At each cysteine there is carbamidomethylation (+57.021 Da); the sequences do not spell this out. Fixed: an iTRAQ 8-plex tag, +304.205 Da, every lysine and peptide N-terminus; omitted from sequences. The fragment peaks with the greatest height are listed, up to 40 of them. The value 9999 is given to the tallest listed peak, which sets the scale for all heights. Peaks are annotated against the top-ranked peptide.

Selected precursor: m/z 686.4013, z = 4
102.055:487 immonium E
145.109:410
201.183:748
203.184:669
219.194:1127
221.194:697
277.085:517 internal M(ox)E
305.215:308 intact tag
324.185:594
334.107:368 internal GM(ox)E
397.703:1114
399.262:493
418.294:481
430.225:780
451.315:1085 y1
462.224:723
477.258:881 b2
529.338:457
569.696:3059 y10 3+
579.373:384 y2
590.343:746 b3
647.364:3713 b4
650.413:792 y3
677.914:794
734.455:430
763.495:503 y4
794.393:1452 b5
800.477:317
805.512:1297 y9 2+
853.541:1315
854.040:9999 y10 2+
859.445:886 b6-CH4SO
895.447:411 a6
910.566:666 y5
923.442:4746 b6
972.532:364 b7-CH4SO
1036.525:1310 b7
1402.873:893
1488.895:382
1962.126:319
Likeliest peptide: GDLGM(ox)EIPPAKVFLAQK (secure)
Modified residues: oxidation on M5 | Calculated mass: 2741.5918 Da | Mass error: -5.7 ppm | Explained intensity: 73% | Neutral mass: 2741.576 Da

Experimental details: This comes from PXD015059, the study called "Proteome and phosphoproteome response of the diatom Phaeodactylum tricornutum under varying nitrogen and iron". In terms of species, the sample is from Phaeodactylum tricornutum. Conditions of this sample: material: cells; fraction: fraction 3. Instrument = LTQ Orbitrap Velos.